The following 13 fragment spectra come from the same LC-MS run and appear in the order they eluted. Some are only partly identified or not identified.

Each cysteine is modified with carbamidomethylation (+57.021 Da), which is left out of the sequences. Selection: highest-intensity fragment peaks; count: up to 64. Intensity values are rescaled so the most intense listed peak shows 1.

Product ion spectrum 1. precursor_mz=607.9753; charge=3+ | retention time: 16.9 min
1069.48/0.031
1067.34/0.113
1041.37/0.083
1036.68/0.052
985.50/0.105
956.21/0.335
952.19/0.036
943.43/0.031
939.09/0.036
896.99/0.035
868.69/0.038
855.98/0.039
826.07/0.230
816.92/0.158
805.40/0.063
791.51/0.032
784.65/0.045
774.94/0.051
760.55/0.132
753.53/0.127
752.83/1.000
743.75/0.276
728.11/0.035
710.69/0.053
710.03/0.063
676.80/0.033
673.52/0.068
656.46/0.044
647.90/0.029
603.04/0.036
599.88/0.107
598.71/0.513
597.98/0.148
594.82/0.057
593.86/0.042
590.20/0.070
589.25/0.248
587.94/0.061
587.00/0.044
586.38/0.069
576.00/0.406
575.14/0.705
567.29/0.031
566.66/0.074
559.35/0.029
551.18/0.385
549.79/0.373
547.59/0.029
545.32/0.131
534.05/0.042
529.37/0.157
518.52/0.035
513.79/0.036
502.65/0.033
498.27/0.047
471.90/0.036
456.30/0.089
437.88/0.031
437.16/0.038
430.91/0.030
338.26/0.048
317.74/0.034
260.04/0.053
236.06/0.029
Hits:
1) GLM[Oxidation]PNPKTGTVTM[Oxidation]DVTK [strong, 90%]
Mass error: +1.6 ppm | Bonds covered: 5 of 16
Assigned peaks: 529.37 b5 | 551.18 y15³⁺ | 589.25 y16³⁺ | 598.71 y11²⁺ | 752.83 y14²⁺

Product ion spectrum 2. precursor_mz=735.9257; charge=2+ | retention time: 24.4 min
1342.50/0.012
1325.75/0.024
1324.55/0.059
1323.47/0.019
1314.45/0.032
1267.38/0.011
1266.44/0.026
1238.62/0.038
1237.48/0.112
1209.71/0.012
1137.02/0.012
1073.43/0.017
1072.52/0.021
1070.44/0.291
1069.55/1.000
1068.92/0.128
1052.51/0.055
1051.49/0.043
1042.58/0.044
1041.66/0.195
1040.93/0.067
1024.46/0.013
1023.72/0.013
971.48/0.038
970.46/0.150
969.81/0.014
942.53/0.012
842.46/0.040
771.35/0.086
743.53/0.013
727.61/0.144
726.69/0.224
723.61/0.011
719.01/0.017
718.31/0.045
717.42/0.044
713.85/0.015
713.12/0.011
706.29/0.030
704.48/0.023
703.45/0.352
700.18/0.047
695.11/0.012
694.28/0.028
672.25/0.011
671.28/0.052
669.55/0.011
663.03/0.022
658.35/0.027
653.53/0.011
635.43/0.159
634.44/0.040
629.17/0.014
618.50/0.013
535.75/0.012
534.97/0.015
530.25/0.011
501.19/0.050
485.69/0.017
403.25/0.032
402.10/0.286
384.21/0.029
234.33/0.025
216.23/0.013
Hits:
1) RPYIQIAQVPASK [very strong, 99%]
Mass error: +1.0 ppm | Bonds covered: 7 of 12
Assigned peaks: 384.21 y4-H2O | 402.10 y4 | 403.25 y4+i | 501.19 y5 | 658.35 b5 | 700.18 y7 | 726.69 prec-H2O²⁺ | 771.35 b6 | 842.46 b7 | 970.46 b8 | 971.48 b8+i | 1051.49 b9-H2O | 1052.51 b9-NH3 | 1069.55 b9 | 1070.44 b9+i | 1237.48 b11 | 1238.62 b11+i | 1324.55 b12

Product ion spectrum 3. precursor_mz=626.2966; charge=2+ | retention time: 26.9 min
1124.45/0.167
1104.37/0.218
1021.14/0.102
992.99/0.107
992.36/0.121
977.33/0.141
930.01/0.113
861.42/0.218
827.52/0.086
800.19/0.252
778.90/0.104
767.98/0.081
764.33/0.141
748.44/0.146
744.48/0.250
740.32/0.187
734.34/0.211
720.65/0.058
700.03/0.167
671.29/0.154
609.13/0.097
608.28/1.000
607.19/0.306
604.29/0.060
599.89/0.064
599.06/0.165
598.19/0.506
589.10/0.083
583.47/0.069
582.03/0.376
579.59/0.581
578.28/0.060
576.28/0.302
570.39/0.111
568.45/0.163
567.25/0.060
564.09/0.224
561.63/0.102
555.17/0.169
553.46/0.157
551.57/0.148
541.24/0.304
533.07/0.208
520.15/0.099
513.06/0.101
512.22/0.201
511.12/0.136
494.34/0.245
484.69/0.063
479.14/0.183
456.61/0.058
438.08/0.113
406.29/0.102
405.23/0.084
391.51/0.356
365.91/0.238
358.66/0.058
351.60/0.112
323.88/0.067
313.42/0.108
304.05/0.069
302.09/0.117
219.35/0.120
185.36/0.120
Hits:
1) KMMPFVNEQQ [strong, 90%]
Mass error: -0.1 ppm | Bonds covered: 5 of 9
Assigned peaks: 734.34 b6 | 764.33 y6 | 861.42 y7 | 977.33 b8 | 992.36 y8

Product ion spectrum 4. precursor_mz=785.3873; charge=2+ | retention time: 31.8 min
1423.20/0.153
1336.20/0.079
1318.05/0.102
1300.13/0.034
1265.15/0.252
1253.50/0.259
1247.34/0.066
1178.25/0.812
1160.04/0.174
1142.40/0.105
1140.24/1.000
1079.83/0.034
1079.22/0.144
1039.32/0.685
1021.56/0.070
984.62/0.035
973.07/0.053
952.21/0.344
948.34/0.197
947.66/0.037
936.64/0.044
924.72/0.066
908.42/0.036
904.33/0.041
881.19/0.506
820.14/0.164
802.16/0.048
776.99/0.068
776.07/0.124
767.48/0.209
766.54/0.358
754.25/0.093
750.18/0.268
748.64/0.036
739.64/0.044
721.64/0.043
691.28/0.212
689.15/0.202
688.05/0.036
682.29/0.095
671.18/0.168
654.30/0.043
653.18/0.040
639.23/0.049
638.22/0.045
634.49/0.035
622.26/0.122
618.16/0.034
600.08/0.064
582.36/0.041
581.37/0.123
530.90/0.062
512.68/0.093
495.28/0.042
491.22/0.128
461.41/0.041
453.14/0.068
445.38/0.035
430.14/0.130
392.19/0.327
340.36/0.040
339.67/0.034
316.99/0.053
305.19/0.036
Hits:
1) TSQITSAMQMVSASK [very strong, 99%]
Mass error: +4.0 ppm | Bonds covered: 11 of 14
Assigned peaks: 305.19 y3 | 316.99 b3 | 392.19 y4 | 430.14 b4 | 491.22 y5 | 530.90 b5 | 600.08 b6-H2O | 618.16 b6 | 622.26 y6 | 671.18 b7-H2O | 682.29 y13-H2O²⁺ | 689.15 b7 | 691.28 y13²⁺ | 750.18 y7 | 776.07 prec-H2O²⁺ | 802.16 b8-H2O | 820.14 b8 | 881.19 y8 | 948.34 b9 | 952.21 y9 | 1039.32 y10 | 1079.22 b10 | 1140.24 y11 | 1178.25 b11 | 1247.34 b12-H2O | 1253.50 y12 | 1265.15 b12

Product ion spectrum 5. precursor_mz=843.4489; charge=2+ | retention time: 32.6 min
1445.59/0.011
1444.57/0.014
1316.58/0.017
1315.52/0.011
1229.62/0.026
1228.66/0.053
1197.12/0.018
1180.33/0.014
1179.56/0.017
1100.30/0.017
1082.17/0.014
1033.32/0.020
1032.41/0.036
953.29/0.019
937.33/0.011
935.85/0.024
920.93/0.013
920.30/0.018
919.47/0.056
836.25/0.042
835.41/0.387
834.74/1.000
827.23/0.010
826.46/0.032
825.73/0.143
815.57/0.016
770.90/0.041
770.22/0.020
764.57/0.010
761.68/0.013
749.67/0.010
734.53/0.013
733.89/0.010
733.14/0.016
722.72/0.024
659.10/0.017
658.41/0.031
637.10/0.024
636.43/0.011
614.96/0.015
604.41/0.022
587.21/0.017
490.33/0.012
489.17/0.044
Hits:
1) QIESPVLWEDSVRK [very strong, 99%]
Mass error: +2.9 ppm | Bonds covered: 7 of 13
Assigned peaks: 489.17 y4 | 490.33 y4+i | 604.41 y5 | 637.10 b6-NH3 | 658.41 y11²⁺ | 722.72 y12²⁺ | 834.74 prec-H2O²⁺ | 835.41 prec-NH3²⁺ | 919.47 y7 | 920.30 y7+i | 1032.41 y8 | 1033.32 y8+i | 1228.66 y10 | 1229.62 y10+i

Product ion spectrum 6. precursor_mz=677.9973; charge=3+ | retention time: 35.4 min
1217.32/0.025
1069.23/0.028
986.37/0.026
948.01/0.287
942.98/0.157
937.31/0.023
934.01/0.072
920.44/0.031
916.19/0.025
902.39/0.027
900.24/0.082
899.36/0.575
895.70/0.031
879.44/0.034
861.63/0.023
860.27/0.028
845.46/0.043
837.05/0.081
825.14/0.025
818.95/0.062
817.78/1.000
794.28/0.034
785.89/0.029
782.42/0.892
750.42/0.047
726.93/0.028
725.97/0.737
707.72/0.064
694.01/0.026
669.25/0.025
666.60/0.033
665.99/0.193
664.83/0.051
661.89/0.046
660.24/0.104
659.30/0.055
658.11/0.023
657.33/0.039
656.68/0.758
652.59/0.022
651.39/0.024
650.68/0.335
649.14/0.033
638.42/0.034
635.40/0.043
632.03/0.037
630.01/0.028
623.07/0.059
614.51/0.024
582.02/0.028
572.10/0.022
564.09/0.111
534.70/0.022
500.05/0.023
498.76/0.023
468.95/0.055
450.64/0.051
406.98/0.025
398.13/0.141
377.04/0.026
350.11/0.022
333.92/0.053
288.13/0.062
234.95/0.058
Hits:
1) M[Oxidation]SYALSTEM[Oxidation]VAEAAERLK [very strong, 99%]
Mass error: +2.4 ppm | Bonds covered: 6 of 17
Assigned peaks: 234.95 b2 | 398.13 b3 | 564.09 b5-H2O or b10-H2O²⁺ | 725.97 y13²⁺ | 782.42 y14²⁺ | 817.78 y15²⁺ | 899.36 b8 or y16²⁺ | 942.98 y17²⁺ | 986.37 y9

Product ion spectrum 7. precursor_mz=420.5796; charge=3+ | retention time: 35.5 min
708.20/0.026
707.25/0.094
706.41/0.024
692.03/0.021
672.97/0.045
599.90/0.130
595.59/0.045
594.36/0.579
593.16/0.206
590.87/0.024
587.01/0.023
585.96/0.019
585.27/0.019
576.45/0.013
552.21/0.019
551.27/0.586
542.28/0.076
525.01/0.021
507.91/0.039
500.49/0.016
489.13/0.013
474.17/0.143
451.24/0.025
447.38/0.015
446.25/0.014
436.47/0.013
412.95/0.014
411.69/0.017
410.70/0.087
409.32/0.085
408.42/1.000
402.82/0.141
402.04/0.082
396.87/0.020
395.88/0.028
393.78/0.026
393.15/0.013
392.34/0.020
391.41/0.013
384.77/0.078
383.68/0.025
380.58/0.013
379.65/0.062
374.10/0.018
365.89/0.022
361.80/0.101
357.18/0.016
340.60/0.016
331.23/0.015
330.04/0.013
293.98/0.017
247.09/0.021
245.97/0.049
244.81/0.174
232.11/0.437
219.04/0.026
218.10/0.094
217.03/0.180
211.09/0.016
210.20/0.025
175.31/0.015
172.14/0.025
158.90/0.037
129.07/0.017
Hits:
1) ASSLKDALDVLK [very strong, 99%]
Mass error: +2.9 ppm | Bonds covered: 4 of 11
Assigned peaks: 158.90 b2 | 393.78 b8²⁺ | 474.17 y4 | 507.91 y9²⁺ | 551.27 y10²⁺ | 594.36 y11²⁺

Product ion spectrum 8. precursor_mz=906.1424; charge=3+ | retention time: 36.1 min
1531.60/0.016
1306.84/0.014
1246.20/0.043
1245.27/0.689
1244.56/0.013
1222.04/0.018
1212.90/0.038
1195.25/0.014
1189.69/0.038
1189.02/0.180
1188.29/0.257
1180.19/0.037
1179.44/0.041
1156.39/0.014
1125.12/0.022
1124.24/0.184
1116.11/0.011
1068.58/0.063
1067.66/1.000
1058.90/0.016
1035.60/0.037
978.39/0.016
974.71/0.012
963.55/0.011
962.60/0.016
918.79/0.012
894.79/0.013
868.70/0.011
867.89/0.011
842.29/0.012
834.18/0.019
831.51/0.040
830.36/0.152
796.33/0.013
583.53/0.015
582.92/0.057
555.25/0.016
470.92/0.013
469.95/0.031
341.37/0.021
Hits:
1) NIIEIPLSDAEQEKM[Oxidation]DLSANTLKK [strong, 90%]
Mass error: +2.0 ppm | Bonds covered: 4 of 23
Assigned peaks: 469.95 b4 | 470.92 b4+i | 582.92 b5 | 830.36 y22³⁺ | 1067.66 y19²⁺ | 1124.24 y20²⁺ | 1179.44 y21-H2O²⁺ | 1188.29 y21²⁺ | 1245.27 y22²⁺

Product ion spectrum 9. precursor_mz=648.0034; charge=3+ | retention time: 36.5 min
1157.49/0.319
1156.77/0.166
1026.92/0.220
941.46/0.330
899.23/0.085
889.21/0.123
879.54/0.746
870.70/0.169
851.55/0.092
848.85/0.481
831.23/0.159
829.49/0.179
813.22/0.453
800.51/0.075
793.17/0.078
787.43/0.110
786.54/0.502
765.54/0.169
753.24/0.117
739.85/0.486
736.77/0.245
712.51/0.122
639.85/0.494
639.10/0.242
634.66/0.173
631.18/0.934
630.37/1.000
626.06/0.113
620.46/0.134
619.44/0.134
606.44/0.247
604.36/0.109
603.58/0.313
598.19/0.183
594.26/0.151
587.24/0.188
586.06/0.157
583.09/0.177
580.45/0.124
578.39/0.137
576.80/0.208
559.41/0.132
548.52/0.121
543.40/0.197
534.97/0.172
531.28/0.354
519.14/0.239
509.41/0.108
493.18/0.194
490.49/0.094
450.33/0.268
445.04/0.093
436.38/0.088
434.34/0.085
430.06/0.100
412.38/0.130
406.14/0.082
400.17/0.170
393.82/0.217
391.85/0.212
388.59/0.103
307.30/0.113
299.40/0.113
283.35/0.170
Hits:
1) LADIGSDHAYLPCVLAAR [strong, 90%]
Mass error: +5.4 ppm | Bonds covered: 7 of 17
Assigned peaks: 393.82 y7²⁺ | 450.33 y8²⁺ | 548.52 y15³⁺ | 736.77 y13²⁺ | 765.54 y14²⁺ | 786.54 y7 | 787.43 y7+i | 848.85 b16²⁺ | 879.54 y16²⁺

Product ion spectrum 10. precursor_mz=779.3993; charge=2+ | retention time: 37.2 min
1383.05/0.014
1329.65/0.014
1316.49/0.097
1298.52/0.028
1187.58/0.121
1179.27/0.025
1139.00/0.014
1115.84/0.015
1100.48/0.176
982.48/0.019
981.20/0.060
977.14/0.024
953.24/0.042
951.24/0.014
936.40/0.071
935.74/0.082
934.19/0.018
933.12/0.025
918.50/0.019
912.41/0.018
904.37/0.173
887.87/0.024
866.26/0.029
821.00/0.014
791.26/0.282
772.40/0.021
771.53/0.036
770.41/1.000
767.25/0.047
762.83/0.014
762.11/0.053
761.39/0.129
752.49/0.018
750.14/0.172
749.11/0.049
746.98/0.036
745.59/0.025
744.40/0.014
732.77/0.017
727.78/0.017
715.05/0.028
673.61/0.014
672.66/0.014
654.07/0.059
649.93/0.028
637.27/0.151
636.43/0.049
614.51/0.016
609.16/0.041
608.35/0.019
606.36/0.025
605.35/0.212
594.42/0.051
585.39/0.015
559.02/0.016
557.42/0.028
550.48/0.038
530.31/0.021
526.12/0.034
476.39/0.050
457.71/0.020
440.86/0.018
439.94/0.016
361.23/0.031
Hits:
1) QIESPVLWEDSVR [very strong, 99%]
Mass error: +0.4 ppm | Bonds covered: 8 of 12
Assigned peaks: 361.23 y3 | 476.39 y4 | 594.42 y10²⁺ | 605.35 y5 | 606.36 y5+i | 636.43 b6-H2O | 637.27 b6-NH3 | 654.07 b6 | 750.14 b7-NH3 | 767.25 b7 | 770.41 prec-H2O²⁺ | 791.26 y6 | 904.37 y7 | 936.40 b8-NH3 | 953.24 b8 | 1100.48 y9 | 1187.58 y10 | 1298.52 y11-H2O | 1316.49 y11

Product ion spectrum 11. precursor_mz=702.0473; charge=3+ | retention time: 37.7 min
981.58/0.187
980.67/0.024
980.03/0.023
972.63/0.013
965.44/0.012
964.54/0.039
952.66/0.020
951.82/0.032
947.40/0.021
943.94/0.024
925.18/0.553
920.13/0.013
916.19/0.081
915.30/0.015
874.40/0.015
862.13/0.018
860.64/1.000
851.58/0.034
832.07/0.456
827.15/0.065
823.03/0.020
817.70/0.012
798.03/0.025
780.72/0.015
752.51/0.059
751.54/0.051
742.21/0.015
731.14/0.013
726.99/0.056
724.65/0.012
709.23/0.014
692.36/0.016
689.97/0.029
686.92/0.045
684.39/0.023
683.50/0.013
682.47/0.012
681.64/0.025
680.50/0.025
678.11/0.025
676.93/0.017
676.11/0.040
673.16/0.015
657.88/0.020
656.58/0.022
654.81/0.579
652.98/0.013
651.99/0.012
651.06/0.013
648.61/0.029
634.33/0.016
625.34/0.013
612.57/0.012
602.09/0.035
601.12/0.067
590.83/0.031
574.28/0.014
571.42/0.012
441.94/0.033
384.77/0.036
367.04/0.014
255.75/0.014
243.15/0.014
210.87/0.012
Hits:
1) AALEGPITEELPASVLQTHK [strong, 90%]
Mass error: -0.5 ppm | Bonds covered: 5 of 19
Assigned peaks: 654.81 y18³⁺ | 676.11 y12²⁺ | 689.97 b14²⁺ | 832.07 y15²⁺ | 860.64 y16²⁺ or b17²⁺ | 916.19 y17-NH3²⁺ or y17-H2O²⁺ | 925.18 y17²⁺ | 981.58 y18²⁺

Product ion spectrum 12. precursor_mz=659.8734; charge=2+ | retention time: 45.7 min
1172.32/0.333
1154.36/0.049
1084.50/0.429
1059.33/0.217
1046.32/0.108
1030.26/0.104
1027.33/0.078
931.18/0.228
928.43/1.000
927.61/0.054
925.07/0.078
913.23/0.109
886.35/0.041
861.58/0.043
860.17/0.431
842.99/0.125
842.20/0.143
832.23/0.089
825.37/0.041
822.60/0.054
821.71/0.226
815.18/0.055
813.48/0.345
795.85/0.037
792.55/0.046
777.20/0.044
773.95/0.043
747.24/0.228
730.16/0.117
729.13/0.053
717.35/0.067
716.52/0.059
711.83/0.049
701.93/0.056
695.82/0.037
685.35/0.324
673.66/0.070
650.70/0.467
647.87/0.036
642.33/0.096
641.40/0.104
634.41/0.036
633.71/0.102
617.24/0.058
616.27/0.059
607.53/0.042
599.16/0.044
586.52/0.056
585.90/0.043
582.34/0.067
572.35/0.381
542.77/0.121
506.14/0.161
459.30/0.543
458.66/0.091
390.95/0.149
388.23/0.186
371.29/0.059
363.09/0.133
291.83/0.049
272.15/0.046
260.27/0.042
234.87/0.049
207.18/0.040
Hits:
1) FSGVDQLIAQLK [very strong, 99%]
Mass error: +2.3 ppm | Bonds covered: 10 of 11
Assigned peaks: 207.18 a2 | 234.87 b2 | 260.27 y2 | 291.83 b3 | 363.09 a4 | 388.23 y3 | 390.95 b4 | 459.30 y4 | 506.14 b5 | 542.77 y10²⁺ | 572.35 y5 | 616.27 b6-H2O | 650.70 prec-H2O²⁺ | 685.35 y6 | 729.13 b7-H2O | 730.16 b7-NH3 | 747.24 b7 | 813.48 y7 | 842.20 b8-H2O | 860.17 b8 | 913.23 b9-H2O | 928.43 y8 | 931.18 b9 | 1059.33 b10 | 1084.50 y10 | 1172.32 b11

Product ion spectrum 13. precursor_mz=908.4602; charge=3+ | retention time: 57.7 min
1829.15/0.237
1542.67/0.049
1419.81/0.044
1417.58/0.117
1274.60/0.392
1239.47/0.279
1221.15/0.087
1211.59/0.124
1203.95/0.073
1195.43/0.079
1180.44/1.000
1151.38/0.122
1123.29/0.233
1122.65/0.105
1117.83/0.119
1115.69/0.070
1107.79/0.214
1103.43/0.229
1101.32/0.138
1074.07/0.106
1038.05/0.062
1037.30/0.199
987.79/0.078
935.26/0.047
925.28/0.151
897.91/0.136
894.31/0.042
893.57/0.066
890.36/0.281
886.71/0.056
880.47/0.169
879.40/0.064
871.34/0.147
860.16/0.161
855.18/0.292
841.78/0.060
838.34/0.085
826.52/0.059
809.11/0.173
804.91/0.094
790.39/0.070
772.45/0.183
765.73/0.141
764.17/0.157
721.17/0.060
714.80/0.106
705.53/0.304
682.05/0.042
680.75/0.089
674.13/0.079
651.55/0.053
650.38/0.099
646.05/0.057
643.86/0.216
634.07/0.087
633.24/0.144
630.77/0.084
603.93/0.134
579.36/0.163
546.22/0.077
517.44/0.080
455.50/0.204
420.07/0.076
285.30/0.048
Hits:
1) LSGIQIIDPADYAELDEMVASFVAR [weak, 60%]
Assigned peaks: 579.36 y5 | 633.24 y6-NH3 | 643.86 b12²⁺ | 650.38 y6 | 651.55 y6+i | 880.47 y8 | 894.31 y16²⁺ | 1107.79 b21-H2O²⁺ | 1239.47 b23²⁺ | 1419.81 y13-H2O

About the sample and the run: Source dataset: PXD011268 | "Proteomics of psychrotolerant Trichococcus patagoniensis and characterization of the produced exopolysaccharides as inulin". The sample was sourced from Trichococcus patagoniensis. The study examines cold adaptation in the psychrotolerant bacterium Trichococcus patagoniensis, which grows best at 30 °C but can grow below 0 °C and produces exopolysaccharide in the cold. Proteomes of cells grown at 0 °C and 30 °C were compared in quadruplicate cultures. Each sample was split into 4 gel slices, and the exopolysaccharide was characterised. Recorded for this sample: strain: DSM 18806T; material: cells; treatment: growth at 30 °C; extract: French press lysate, in-gel tryptic digest; fraction: gel slice c. Proteolysis was carried out with trypsin. Fragmentation: CID; instrument: LTQ Orbitrap. Fragment m/z values are accurate only to about 0.5.